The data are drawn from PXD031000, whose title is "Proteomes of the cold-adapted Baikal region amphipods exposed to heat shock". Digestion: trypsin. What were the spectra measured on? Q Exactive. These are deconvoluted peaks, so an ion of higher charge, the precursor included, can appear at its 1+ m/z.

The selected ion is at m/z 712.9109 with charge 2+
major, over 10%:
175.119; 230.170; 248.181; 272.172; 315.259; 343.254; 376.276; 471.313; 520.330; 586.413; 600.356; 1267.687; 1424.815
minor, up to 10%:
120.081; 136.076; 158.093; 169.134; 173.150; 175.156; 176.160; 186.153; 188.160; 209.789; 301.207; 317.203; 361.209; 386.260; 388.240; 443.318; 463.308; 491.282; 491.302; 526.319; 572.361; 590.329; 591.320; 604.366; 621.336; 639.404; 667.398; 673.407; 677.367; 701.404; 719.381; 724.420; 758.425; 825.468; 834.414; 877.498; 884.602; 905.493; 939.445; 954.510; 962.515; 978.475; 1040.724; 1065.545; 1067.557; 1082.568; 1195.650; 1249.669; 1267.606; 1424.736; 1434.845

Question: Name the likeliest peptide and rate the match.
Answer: [TMT6plex]-LQETGFGSK[TMT6plex] (very strong, 99%)

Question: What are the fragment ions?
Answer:
120.08  imm. F
230.17  cleaved tag
315.26  a1
343.25  b1
376.28  y1
443.32  a2
463.31  y2
471.31  b2
520.33  y3
572.36  a3
600.36  b3
667.40  y4
673.41  a4
701.40  b4
724.42  y5
758.43  b5
825.47  y6
877.50  a6
905.49  b6
954.51  y7
962.52  b7
1065.55  y8-NH3
1082.57  y8
1424.82  precursor

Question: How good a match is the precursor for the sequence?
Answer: Taking 712.9111 as the calculated m/z, the error equals -0.3 ppm.